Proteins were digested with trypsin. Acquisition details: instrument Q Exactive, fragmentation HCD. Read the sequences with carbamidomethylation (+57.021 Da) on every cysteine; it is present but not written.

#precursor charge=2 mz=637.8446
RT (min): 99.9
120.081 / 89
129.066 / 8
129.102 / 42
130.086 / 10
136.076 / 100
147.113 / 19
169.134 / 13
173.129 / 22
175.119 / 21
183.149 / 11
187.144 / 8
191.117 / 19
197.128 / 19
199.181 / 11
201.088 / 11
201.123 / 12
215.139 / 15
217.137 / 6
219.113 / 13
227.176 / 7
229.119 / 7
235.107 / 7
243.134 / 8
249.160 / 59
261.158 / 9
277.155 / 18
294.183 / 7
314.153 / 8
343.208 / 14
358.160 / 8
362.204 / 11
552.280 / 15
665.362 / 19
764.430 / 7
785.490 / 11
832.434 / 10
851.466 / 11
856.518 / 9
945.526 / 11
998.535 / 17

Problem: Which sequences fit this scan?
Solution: {"LYFSVIGNSFK": "99%"}

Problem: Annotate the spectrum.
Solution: 136.076 immonium Y, 120.081 immonium F, 249.160 a2+, 129.102 y1-H2O+, 665.362 y6+, 147.113 y1+, 277.155 b2+, 998.535 y9+, 552.280 y5+, 851.466 y8+, 130.086 y1-NH3+, 235.107 int FS, 764.430 y7+, 294.183 y2+

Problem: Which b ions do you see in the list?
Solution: b2.

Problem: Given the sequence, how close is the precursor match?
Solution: Calculated m/z 637.8426 implies an error of +3.1 ppm.

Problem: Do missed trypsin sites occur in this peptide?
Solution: None present.

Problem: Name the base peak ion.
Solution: m/z 136.076 is assigned as immonium Y, that is, the immonium ion of tyrosine.